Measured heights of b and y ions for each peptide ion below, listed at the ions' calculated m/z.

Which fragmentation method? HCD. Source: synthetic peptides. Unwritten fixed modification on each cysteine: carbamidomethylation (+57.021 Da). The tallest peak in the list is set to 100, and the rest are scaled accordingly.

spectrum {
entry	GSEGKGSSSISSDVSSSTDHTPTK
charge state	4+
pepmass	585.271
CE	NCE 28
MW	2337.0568
# mz,Abundance,Annotation
145.061,4,b2
147.113,6,y1
302.140,7,b7^2+
345.213,9,y3
487.233,8,y9^2+
489.230,11,b11^2+
530.749,23,y10^2+
579.271,14,y17^3+
580.283,32,y11^2+
637.797,21,y12^2+
681.313,41,y13^2+
688.994,9,y21^3+
690.305,8,b8
724.829,100,y14^2+
732.008,9,y22^3+
777.337,35,b9
890.421,8,b10
973.458,7,y9
1060.491,10,y10
}

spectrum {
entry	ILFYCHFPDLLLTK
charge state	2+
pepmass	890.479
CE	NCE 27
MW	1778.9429
# mz,Abundance,Annotation
147.113,22,y1
227.175,58,b2
248.160,75,y2
361.245,44,y3
374.244,36,b3
474.329,15,y4
537.307,7,b4
542.313,9,y9^2+
587.413,37,y5
597.276,15,b9^2+
622.329,22,y10^2+
653.818,23,b10^2+
697.338,9,b5
702.440,4,y6
703.860,45,y11^2+
710.360,13,b11^2+
766.902,2,b12^2+
777.395,100,y12^2+
799.492,77,y7
817.426,6,b13^2+
833.937,32,y13^2+
946.561,48,y8
981.465,48,b7
1083.620,45,y9
1193.545,27,b9
1243.650,32,y10
1306.629,23,b10
1406.714,19,y11
1419.713,27,b11
1532.797,18,b12
1553.782,11,y12
1633.845,3,b13
}

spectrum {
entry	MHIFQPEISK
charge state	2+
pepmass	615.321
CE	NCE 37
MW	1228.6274
# mz,Abundance,Annotation
147.113,8,y1
234.145,21,y2
269.107,100,b2
329.163,1,b5^2+
347.229,12,y3
377.689,1,b6^2+
382.191,32,b3
476.271,2,y4
529.259,5,b4
549.801,5,y9^2+
573.324,47,y5
657.318,13,b5
701.383,2,y6
848.451,14,y7
883.413,3,b7
961.535,13,y8
1098.594,1,y9
}

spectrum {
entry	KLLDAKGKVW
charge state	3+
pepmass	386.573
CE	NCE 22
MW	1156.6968
# mz,Abundance,Annotation
205.097,5,y1
242.186,1,b2
304.166,2,y2
309.192,4,y5^2+
335.218,1,b6^2+
344.711,100,y6^2+
355.270,1,b3
402.224,1,y7^2+
427.777,1,b8^2+
458.766,10,y8^2+
470.297,29,b4
477.311,4,b9^2+
489.282,16,y4
515.308,21,y9^2+
541.334,2,b5
617.377,2,y5
688.414,1,y6
726.451,1,b7
803.441,2,y7
}

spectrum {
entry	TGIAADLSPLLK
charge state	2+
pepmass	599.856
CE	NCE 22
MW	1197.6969
# mz,Abundance,Annotation
147.113,30,y1
159.076,9,b2
260.197,5,y2
272.160,70,b3
343.198,40,b4
414.235,28,b5
464.279,8,y9^2+
470.334,28,y4
520.821,20,y10^2+
529.262,19,b6
557.366,29,y5
642.346,16,b7
670.450,18,y6
729.378,21,b8
785.477,60,y7
856.514,74,y8
927.551,100,y9
}

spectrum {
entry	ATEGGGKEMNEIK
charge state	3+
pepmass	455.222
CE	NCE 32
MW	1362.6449
# mz,Abundance,Annotation
147.113,62,y1
173.092,40,b2
260.197,52,y2
389.239,4,y3
446.234,7,y7^2+
474.745,16,y8^2+
488.214,2,b10^2+
503.255,23,y9^2+
531.766,100,y10^2+
596.287,44,y11^2+
601.294,1,b7
634.323,21,y5
646.811,22,y12^2+
763.365,28,y6
891.460,4,y7
948.482,5,y8
1005.503,3,y9
1062.525,9,y10
}

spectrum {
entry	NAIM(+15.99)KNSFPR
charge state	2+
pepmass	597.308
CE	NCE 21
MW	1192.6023
# mz,Abundance,Annotation
175.119,5,y1
186.087,21,b2
272.172,35,y2
299.171,45,b3
419.240,5,y3
446.207,21,b4
448.226,11,y7^2+
504.768,100,y8^2+
506.272,8,y4
540.287,32,y9^2+
574.302,12,b5
620.315,44,y5
748.410,35,y6
895.445,70,y7
922.445,20,b8
1008.530,11,y8
}

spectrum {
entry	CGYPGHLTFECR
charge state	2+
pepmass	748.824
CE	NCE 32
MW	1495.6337
# mz,Abundance,Annotation
175.119,16,y1
218.059,65,b2
335.150,29,y2
381.123,49,b3
464.192,6,y3
481.729,26,y7^2+
510.240,11,y8^2+
558.766,83,y9^2+
611.261,17,y4
640.298,11,y10^2+
672.256,9,b6
712.308,51,y5
785.340,4,b7
825.392,43,y6
962.451,16,y7
1019.473,21,y8
1116.526,100,y9
1279.589,5,y10
}